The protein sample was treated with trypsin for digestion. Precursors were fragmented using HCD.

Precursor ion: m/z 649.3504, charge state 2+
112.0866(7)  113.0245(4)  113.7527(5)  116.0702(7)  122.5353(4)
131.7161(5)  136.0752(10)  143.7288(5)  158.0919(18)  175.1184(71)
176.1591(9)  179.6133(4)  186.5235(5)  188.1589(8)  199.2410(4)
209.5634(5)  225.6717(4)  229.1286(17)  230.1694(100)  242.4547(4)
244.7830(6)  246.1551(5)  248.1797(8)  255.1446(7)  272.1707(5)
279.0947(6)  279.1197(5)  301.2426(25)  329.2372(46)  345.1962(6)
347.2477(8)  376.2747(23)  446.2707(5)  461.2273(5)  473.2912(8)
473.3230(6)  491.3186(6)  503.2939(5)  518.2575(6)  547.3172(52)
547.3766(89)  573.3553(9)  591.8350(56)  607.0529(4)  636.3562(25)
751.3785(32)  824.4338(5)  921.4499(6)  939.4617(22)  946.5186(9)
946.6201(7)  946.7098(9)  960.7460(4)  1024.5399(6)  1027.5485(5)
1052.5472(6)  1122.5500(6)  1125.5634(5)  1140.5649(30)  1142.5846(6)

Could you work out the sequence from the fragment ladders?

Given a precursor m/z of 649.3504 and a charge of 2+, the neutral mass equals 1296.686 Da.

Stepping through the y ions from the C-terminus, beginning from water plus a proton (19.018):
y1 175.1184: +156.1006 = R
y2 246.1551: +71.0367 = A
y4 446.2707: +200.1156 = perhaps L/I + S, or T + V (order unknown)
y5 547.3172: +101.0465 = T
Last y ion to whole peptide (MH+): 750.38 = an unread stretch

We read the b series from the N-terminus, starting from a proton (1.007):
b2 473.2912: +472.2839 = perhaps D + K(+229.16) (order unknown)
b3 636.3562: +163.0650 = Y
b4 751.3785: +115.0223 = D
b6 939.4617: +188.0832 = perhaps S + T (order unknown)
b7 1052.5472: +113.0855 = L/I
Gap between the last b ion and the whole peptide (MH+, less water): 227.14 = perhaps A + R, or L/I + N, or Q + V (order unknown)

Given the precursor mass, the b ion at 939.4617 and the y ion at 446.2707 break bonds that are 87.03 apart: S

Sequence with mass gaps: {472.2839}YDTSLAR. L = Leu or Ile.

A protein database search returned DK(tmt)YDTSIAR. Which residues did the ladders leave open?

472.2839: DK(tmt), 472.285 by calculation
Total: 1296.688 Da calculated, 1296.686 Da from the precursor.

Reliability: secure
Assigned peaks: 175.12 y1, 246.16 y2, 446.27 y4, 547.32 y5, 591.84 y8²⁺, 473.29 b2, 636.36 b3, 751.38 b4, 939.46 b6, 1052.55 b7, 158.09 y1-NH3, 229.13 y2-NH3, 921.45 b6-H2O, 461.23 b6-H2O²⁺, 518.26 b7-NH3²⁺, 112.09 imm. R-NH3, 136.08 imm. Y, 230.17 tag ion